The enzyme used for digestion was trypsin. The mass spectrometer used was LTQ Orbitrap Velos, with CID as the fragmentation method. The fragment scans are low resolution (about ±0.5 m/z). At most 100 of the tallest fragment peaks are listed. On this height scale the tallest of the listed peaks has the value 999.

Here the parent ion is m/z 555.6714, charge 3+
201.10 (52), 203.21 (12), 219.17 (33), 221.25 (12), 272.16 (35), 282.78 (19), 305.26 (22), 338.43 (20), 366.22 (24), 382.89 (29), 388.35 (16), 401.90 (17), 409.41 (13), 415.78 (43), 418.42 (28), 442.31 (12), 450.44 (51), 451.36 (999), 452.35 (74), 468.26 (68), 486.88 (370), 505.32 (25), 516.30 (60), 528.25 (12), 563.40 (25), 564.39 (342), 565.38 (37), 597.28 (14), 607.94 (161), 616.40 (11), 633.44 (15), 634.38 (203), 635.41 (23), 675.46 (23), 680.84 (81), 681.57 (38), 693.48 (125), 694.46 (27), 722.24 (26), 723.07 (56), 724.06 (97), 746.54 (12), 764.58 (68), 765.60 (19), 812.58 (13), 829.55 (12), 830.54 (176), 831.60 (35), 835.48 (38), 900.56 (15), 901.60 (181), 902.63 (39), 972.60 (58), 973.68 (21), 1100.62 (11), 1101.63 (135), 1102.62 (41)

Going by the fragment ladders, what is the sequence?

Precursor (3+) at m/z 555.6714: neutral mass 1663.992 Da.

y series, C-terminal end first, starting from the mass of water plus a proton (19.018):
y1 451.36: +432.34 = K(+304.21)
y2 564.39: +113.03 = L/I
y3 693.48: +129.09 = E
y4 764.58: +71.10 = A
y5 835.48: +70.90 = A
MH+ - last y ion: 829.52 = a gap, not read here

Starting from a proton (1.007), the b series reads from the N-terminus:
b2 505.32: +504.31 = maybe A + E, or L/I + S, or T + V, after taking off the terminal +304.21; order not shown
b3 634.38: +129.06 = E
b5 830.54: +196.16 = maybe P + V; order not shown
b6 901.60: +71.06 = A
b7 972.60: +71.00 = A
b8 1101.63: +129.03 = E
The whole peptide (MH+ - H2O) lies 545.36 above the last b ion, matching maybe K(+304.21) + L/I; order not shown

Reading, N- to C-terminus: [504.31 Da]E[196.16 Da]AAELK[iTRAQ8plex] (unresolved stretches are given as masses). L = Leu or Ile.

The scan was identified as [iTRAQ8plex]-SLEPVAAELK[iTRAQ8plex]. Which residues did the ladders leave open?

[iTRAQ8plex]-SL accounts for the 504.31 gap (calc. 504.321).
PV accounts for the 196.16 gap (calc. 196.121).
The peptide's calculated mass is 1663.997 Da.

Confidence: 0.99
Peaks accounted for: 451.36 y1, 564.39 y2, 693.48 y3, 764.58 y4, 382.89 y4²⁺, 835.48 y5, 418.42 y5²⁺, 516.30 y7²⁺, 505.32 b2, 634.38 b3, 830.54 b5, 415.78 b5²⁺, 901.60 b6, 972.60 b7, 486.88 b7²⁺, 1101.63 b8, 607.94 b9²⁺, 675.46 y3-H2O, 452.35 y1 isotope, 565.38 y2 isotope, 635.41 b3 isotope, 694.46 y3 isotope, 765.60 y4 isotope, 831.60 b5 isotope, 902.63 b6 isotope, 973.68 b7 isotope, 1102.62 b8 isotope